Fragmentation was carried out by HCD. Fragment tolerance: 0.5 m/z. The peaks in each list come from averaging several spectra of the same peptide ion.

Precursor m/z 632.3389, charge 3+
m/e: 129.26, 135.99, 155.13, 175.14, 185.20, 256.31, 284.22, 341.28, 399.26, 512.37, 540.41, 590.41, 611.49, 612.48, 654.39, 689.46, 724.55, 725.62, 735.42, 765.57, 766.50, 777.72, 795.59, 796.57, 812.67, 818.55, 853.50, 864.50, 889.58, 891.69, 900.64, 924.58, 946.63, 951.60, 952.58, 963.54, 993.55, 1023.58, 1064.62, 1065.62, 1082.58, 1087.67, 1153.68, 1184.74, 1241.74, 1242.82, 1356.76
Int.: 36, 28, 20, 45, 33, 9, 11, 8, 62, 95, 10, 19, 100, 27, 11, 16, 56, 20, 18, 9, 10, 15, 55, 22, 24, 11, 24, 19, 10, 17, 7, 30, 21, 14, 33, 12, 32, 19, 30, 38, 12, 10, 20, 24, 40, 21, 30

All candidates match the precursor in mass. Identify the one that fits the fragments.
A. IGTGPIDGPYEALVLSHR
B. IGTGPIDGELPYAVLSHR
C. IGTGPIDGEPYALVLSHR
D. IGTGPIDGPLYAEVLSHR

A fits best.

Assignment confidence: firm, 99%
Identified fragments: 175.14 y(1), 399.26 y(3), 512.37 y(4), 611.49 y(5), 612.48 y(5) 13C, 654.39 b(7), 724.55 y(6), 725.62 y(6) 13C, 735.42 y(13)^2+, 795.59 y(7), 796.57 y(7) 13C, 812.67 y(15)^2+, 891.69 y(17)^2+, 924.58 y(8), 1082.58 b(11)-H2O, 1087.67 y(9), 1153.68 b(12)-H2O, 1184.74 y(10), 1241.74 y(11), 1242.82 y(11) 13C, 1356.76 y(12)